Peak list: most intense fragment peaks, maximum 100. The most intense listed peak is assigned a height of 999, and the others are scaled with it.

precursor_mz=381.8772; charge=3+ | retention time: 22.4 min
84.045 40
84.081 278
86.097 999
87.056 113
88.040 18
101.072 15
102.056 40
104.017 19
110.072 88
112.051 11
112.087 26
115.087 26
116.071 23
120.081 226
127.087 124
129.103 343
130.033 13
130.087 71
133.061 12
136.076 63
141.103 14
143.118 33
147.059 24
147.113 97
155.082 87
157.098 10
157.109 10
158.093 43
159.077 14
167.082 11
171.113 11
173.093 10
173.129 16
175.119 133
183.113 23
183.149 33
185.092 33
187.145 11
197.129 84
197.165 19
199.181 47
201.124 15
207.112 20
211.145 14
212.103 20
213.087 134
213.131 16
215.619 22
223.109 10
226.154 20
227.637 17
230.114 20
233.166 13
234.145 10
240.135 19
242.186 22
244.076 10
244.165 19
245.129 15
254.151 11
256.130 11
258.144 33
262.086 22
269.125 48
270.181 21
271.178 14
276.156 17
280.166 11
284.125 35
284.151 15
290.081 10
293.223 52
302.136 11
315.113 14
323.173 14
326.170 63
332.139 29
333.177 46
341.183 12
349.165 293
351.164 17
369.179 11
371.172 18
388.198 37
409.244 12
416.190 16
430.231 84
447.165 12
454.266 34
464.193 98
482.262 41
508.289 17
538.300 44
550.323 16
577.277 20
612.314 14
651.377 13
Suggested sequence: LKPDLIDC(+71.04)R (prob. 90%)
Modifications: propionamide on C8; Mass error: -1.8 ppm; Bond coverage: 6 of 8; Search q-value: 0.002; Precursor neutral mass: 1142.610 Da
Peaks accounted for: y1 (175.119) | y2 (349.165) | y3 (464.193) | y4 (577.277) | b2 (242.186) | b4 (454.266) | b4(2+) (227.637) | y1-H2O (157.109) | y1-NH3 (158.093) | y2-NH3 (332.139) | y3-NH3 (447.165) | b5-NH3 (550.323) | int PDL (326.170) | int KPD (341.183) | Imm-K-NH3 (84.081) | Imm-L/I (86.097) | Imm-D (88.040) | Imm-R-NH3 (112.087)

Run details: The proteins had been digested by trypsin. For these spectra the fragmentation method was HCD.